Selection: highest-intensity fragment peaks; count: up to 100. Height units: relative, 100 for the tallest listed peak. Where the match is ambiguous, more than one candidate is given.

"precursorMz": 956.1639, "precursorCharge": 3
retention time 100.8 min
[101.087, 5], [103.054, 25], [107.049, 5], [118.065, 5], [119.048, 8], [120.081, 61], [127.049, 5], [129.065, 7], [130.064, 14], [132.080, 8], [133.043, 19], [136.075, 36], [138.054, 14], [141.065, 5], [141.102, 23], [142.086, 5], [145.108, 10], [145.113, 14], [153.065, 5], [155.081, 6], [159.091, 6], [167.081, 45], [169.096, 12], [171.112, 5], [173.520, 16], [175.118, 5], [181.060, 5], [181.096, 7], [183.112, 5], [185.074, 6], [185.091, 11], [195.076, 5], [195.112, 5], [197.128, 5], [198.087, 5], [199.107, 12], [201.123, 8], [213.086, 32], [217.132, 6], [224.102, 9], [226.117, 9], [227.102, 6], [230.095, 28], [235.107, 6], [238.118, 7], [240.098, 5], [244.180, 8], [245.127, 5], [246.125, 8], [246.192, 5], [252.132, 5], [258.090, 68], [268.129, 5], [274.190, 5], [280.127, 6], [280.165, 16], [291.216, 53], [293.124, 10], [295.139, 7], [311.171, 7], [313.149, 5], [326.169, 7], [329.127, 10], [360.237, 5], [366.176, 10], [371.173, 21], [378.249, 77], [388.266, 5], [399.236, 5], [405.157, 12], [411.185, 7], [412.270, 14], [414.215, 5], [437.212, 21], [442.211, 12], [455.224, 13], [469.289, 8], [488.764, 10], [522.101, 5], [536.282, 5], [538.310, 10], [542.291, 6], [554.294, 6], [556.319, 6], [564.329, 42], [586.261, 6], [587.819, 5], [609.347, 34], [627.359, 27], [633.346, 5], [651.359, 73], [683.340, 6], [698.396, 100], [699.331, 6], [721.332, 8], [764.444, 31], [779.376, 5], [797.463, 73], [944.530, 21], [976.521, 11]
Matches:
#1 [+144.1021]-VPAGSAAVFPC[+57.0215]IASGYPTPDISWSK[+144.1021]	very strong, 99%
PTMs: an iTRAQ 4-plex tag on the N-terminus, carbamidomethylation on C11 and an iTRAQ 4-plex tag on K25 | Formula: C126[13C]6H200N30[15N]2O37S | Calculated mass: 2865.4615 Da | Error: +2.9 ppm | Cleavages seen: 15 of 24 | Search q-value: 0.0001 | Source protein: Basement membrane-specific heparan sulfate proteoglycan core protein (HSPG2, P98160)
Identified fragments: 120.081: F immonium; 129.065: int(AG); 133.043: C(cam) immonium; 136.075: Y immonium; 141.102: int(PA-CO); 145.108: whole tag; 159.091: W immonium; 169.096: int(PA); 171.112: int(AV); 181.096: int(PT-H2O); 183.112: int(IS-H2O); 185.091: int(PD-CO); 199.107: int(PT); 201.123: int(IS); 213.086: int(PD); 217.132: int(FP-CO); 226.117: int(PAG); 230.095: int(PC[+57.0215]-CO); 244.180: b1; 245.127: int(FP); 258.090: int(PC[+57.0215]); 274.190: y1-NH3; 291.216: y1; 313.149: int(PAGS); 326.169: int(PDI); 360.237: y2-H2O; 371.173: int(PC[+57.0215]I); 378.249: y2; 405.157: int(FPC[+57.0215]); 411.185: int(PTPD); 412.270: b3; 442.211: int(PC[+57.0215]IA); 455.224: int(PAGSAA); 469.289: b4; 488.764: y7^2; 538.310: b5-H2O; 556.319: b5; 564.329: y3; 587.819: y9^2; 609.347: b6-H2O; 627.359: b6; 633.346: y4-H2O; 651.359: y4; 698.396: b7; 764.444: y5; 797.463: b8; 944.530: b9; 976.521: y7

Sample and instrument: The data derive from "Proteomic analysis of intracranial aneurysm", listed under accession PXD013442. Species sampled: Homo sapiens. Experimental condition: material: brain vessel tissue; groups in itraq mix: control and three intracranial aneurysm subgroups (pooled). Proteolysis: trypsin. MS instrument: LTQ Orbitrap | fragmentation: HCD.